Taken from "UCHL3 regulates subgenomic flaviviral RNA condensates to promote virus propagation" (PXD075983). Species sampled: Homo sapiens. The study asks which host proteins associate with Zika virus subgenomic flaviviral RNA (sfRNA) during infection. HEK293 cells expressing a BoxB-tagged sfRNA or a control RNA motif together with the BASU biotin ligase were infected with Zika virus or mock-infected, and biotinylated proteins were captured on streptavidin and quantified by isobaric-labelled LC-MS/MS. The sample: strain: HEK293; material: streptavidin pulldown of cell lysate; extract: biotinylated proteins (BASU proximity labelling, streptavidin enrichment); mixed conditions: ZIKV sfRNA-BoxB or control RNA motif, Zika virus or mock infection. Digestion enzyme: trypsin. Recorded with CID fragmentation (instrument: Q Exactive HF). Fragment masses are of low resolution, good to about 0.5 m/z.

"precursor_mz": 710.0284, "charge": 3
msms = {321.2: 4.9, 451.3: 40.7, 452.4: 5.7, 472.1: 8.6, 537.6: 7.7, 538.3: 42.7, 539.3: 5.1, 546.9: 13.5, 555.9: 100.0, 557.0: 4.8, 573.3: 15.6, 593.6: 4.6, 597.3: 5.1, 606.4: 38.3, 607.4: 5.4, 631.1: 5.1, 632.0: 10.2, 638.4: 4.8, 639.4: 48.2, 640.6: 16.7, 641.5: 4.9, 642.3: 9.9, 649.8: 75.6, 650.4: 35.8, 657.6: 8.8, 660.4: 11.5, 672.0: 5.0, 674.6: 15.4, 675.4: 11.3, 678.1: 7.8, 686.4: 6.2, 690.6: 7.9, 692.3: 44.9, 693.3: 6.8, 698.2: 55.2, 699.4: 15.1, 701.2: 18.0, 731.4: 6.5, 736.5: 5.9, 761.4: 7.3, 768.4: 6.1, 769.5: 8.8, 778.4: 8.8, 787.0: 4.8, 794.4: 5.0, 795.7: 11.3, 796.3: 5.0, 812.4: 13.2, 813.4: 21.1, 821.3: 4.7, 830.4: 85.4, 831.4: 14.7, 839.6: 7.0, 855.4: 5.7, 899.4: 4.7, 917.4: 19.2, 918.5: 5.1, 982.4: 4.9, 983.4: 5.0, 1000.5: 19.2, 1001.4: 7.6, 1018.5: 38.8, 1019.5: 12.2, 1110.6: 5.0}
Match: QNQTTSAVSTPASSETSK(tmtpro) 0.99
Chemical formula: C80[13C]7H147N23[15N]2O36; Mass error: +0.8 ppm; Intensity explained: 66%; Organism: Homo sapiens; Measured neutral mass: 2127.063 Da
Matched peaks:
451.3,y1
538.3,y2
639.4,y3
768.4,y4
855.4,y5
1110.6,y8
555.9,y8 2+
606.4,y9 2+
649.8,y10 2+
778.4,y13 2+
573.3,b5
660.4,b6
731.4,b7
830.4,b8
917.4,b9
1018.5,b10
795.7,b16 2+
839.6,b17 2+
597.3,y9-H2O 2+
769.5,y13-H2O 2+
642.3,b6-H2O
812.4,b8-H2O
813.4,b8-NH3
899.4,b9-H2O
787.0,b16-H2O 2+
472.1,y6 2+ or b4
1000.5,y17 2+ or b10-H2O
452.4,y1 13C
539.3,y2 13C
831.4,b8 13C
918.5,b9 13C
1019.5,b10 13C